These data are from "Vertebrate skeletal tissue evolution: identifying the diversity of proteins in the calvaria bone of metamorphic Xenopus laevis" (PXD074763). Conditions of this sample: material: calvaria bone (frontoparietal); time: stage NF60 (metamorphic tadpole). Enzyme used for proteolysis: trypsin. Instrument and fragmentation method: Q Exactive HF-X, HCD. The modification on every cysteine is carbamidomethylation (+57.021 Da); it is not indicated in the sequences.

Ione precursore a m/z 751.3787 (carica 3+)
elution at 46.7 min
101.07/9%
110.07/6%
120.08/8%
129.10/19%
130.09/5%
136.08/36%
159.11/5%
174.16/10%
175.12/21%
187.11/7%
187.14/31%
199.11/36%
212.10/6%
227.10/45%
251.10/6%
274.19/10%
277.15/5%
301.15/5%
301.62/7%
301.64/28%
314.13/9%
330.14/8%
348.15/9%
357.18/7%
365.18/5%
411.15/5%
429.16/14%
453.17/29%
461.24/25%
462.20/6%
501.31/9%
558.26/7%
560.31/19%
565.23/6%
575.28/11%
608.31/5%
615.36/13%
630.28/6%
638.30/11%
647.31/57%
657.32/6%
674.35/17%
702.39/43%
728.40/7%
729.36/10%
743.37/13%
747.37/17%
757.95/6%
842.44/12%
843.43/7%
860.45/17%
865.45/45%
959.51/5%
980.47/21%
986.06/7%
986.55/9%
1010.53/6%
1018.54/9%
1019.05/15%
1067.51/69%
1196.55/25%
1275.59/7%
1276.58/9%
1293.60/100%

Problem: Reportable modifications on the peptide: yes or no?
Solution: Negative.

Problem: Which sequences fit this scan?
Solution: VSVNPSYLVPESDYSNNIVR
Assignment confidence: near certain

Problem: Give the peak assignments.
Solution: 136.08 [immonium Y] | 159.11 [a2] | 175.12 [y1] | 187.11 [b2] | 199.11 [internal PE-CO] | 212.10 [internal NP] | 227.10 [internal PE] | 251.10 [internal SY] | 274.19 [y2] | 277.15 [internal YL] | 301.15 [internal SVN] | 314.13 [internal PES] | 330.14 [internal PSY-H2O] | 348.15 [internal PSY] | 429.16 [internal PESD] | 461.24 [internal PSYL] | 462.20 [internal NPSY] | 501.31 [y4] | 560.31 [internal PSYLV] | 615.36 [y5] | 638.30 [y11-H2O²⁺] | 647.31 [y11²⁺] | 702.39 [y6] | 729.36 [b7-H2O] | 747.37 [b7] | 842.44 [b8-H2O] | 843.43 [b8-NH3] | 860.45 [b8] | 865.45 [y7] | 959.51 [b9] | 980.47 [y8] | 1067.51 [y9] | 1196.55 [y10] | 1275.59 [y11-H2O] | 1276.58 [y11-NH3] | 1293.60 [y11]

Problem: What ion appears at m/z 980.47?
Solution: m/z 980.47 = y8; the last 8 residues (DYSNNIVR), charge 1+.

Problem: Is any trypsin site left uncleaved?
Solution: Missed sites: 0.

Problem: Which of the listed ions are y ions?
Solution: y1, y2, y4, y5, y6, y7, y8, y9, y10 and y11.